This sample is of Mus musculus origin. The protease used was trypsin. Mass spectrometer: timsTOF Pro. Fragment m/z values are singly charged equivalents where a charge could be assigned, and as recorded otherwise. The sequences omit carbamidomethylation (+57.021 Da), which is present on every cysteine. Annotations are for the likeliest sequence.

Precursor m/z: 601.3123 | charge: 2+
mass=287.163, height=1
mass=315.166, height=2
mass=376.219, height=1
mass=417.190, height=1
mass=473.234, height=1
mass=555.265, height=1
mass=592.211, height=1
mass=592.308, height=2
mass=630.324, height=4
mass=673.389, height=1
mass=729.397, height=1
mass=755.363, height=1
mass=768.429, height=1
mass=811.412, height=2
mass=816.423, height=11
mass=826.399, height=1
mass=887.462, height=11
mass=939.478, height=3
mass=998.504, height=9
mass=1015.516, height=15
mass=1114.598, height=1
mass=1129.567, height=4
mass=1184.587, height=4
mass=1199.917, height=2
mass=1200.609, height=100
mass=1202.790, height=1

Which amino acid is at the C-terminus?
Tyrosine (Y).

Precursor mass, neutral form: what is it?
1200.610 Da; that is (m/z − 1.00728) times 2.

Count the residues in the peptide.
The peptide has 10 residues.

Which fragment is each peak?
315.17: b3; 473.23: b5; 592.31: precursor-H2O++; 630.32: y4; 729.40: y5; 768.43: b7-H2O; 816.42: y6; 887.46: y7; 998.50: y8-NH3; 1015.52: y8; 1114.60: y9

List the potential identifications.
1. SVQASVK(hib)HPY: highly likely